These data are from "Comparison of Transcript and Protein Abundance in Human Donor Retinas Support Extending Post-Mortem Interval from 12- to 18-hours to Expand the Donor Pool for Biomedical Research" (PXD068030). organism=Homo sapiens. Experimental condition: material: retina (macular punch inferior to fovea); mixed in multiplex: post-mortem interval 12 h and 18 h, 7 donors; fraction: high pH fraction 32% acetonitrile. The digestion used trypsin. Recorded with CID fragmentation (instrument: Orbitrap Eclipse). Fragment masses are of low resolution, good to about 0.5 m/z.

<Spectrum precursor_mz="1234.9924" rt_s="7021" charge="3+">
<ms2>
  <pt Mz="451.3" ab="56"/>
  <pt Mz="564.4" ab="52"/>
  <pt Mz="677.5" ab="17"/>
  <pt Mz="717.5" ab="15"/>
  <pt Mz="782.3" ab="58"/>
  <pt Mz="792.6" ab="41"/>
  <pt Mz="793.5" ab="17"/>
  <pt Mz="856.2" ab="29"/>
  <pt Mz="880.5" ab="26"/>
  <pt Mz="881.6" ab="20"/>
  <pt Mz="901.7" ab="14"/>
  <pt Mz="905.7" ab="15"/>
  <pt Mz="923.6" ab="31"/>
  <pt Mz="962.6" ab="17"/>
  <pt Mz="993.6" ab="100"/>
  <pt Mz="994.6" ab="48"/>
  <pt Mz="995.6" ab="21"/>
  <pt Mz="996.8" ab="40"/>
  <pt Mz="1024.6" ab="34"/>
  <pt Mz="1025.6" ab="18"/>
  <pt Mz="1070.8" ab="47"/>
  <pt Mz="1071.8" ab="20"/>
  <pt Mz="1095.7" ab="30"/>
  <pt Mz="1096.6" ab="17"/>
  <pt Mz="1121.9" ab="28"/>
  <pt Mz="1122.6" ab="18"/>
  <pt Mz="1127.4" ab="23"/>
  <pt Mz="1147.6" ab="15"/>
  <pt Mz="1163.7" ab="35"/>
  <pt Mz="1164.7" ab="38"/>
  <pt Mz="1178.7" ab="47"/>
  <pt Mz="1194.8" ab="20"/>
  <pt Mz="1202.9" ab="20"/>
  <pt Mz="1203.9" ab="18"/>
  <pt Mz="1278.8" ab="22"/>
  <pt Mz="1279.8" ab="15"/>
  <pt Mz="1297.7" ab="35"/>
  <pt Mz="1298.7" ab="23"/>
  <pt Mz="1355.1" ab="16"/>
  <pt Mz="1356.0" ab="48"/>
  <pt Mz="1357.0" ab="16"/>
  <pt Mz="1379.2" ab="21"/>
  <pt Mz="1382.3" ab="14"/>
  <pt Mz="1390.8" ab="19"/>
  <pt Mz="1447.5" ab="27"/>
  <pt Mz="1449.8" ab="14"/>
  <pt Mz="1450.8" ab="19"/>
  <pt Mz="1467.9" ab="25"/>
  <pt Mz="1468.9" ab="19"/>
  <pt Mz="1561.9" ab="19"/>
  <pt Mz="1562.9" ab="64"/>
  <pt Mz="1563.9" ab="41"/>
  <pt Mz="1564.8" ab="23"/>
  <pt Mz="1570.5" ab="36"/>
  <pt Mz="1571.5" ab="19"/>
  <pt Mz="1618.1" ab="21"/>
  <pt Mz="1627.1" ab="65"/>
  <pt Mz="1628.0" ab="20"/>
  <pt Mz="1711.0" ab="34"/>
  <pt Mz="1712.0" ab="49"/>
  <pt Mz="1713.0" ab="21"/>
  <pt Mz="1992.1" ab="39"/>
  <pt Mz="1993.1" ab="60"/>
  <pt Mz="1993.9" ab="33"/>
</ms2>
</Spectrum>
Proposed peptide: [+304.2071]-ANLNYIGLDGNIGC[+57.0215]LVN[+0.9840]GAGLAMATMDIIK[+304.2071] picked at isotope +1, 0.90
Formula: C149[13C]14H271N37[15N]4O49S3 | Theoretical neutral mass: 3700.9488 Da | Explained intensity: 54% | Bond coverage: 18 of 29 | Neutral mass: 3701.955 Da (M+1 peak)
Peak assignments:
m/z 451.3: y(1)
m/z 564.4: y(2)
m/z 677.5: y(3)
m/z 717.5: b(4)
m/z 792.6: y(4)
m/z 793.5: y(4) isotope
m/z 856.2: y(14)++
m/z 880.5: b(5)
m/z 905.7: y(15)++
m/z 923.6: y(5)
m/z 993.6: b(6)
m/z 994.6: b(6) isotope
m/z 996.8: b(16)++
m/z 1024.6: y(6)
m/z 1025.6: y(6) isotope
m/z 1070.8: y(18)++
m/z 1095.7: y(7)
m/z 1096.6: y(7) isotope
m/z 1127.4: y(19)++
m/z 1163.7: b(8)
m/z 1278.8: b(9)
m/z 1297.7: y(9)
m/z 1298.7: y(9) isotope
m/z 1355.1: y(24)++
m/z 1449.8: b(11)
m/z 1450.8: y(11)-NH3
m/z 1467.9: y(11)
m/z 1468.9: y(11) isotope
m/z 1562.9: b(12)
m/z 1563.9: b(12) isotope
m/z 1711.0: y(14)
m/z 1992.1: b(16)